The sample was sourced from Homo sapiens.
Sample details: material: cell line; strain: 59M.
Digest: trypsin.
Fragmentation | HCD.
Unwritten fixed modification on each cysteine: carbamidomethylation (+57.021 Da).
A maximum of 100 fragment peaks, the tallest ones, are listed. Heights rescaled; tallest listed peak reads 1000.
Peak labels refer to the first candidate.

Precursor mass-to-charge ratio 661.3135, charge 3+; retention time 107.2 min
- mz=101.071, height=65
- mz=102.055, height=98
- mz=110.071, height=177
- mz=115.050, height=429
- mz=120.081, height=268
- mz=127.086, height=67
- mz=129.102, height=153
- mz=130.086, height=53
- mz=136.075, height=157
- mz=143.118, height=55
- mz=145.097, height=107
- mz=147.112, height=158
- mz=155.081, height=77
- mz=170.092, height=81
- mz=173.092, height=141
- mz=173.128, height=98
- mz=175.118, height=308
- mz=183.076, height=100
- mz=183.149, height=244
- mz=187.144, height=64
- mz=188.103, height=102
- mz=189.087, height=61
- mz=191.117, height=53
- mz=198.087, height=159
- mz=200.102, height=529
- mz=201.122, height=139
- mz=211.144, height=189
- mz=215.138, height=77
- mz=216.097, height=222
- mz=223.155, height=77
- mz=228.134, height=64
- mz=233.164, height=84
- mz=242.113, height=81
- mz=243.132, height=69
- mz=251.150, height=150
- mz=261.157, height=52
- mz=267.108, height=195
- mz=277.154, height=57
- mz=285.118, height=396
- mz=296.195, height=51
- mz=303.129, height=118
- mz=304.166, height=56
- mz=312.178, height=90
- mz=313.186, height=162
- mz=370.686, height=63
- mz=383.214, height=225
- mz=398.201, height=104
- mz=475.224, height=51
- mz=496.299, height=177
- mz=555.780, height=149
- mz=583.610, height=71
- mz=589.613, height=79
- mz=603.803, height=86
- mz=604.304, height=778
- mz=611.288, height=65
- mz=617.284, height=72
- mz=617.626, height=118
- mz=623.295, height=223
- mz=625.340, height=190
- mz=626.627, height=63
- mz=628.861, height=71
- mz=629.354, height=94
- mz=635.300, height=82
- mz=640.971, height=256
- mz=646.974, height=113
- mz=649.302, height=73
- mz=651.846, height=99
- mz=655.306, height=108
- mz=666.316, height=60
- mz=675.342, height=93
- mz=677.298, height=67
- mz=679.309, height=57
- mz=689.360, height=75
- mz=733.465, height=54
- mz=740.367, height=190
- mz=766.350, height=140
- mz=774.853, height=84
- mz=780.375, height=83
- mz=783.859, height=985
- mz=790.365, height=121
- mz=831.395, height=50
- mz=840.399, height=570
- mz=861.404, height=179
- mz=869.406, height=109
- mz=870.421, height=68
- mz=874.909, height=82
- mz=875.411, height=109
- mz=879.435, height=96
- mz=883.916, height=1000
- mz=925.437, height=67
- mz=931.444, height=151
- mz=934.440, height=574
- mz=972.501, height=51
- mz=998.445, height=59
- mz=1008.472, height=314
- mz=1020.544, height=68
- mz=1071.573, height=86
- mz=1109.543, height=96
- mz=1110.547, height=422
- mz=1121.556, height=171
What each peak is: 102.055 [imm E], 110.071 [imm H], 115.050 [b1], 173.128 [internal-SL-CO], 175.118 [y1], 188.103 [a2], 189.087 [internal-TS], 198.087 [b2-H2O], 201.122 [internal-SL], 215.138 [internal-EL-CO], 216.097 [b2], 243.132 [internal-EL], 285.118 [b3-H2O], 303.129 [b3], 304.166 [y5-H2O^2+], 312.178 [y2], 370.686 [y6^2+], 383.214 [y3], 398.201 [b4-H2O], 496.299 [y4], 589.613 [y15^3+], 623.295 [y16^3+], 625.340 [y5], 655.306 [parent-H2O^3+], 677.298 [y11^2+], 740.367 [y6], 774.853 [y13-H2O^2+], 783.859 [y13^2+], 831.395 [y14-H2O^2+], 840.399 [y14^2+], 869.406 [y7], 874.909 [y15-H2O^2+], 875.411 [y15-NH3^2+], 883.916 [y15^2+], 925.437 [y16-H2O^2+], 934.440 [y16^2+], 998.445 [y8]
Call: [+43.0058]-ATSLGRPEEEEDELAHR
Confidence: 99%
Lower-ranked matches: nothing close
Mods: carbamylation on the N-terminus; Formula: C80H128N26O33; Calculated monoisotopic mass: 1980.9137 Da; Backbone bonds with an ion: 13 of 16; Protein match: Oxygen-dependent coproporphyrinogen-III oxidase, mitochondrial (CPOX, P36551); Organism: Homo sapiens; Neutral mass: 1980.919 Da; Stretches of unproven order: G5-R6, P7-E9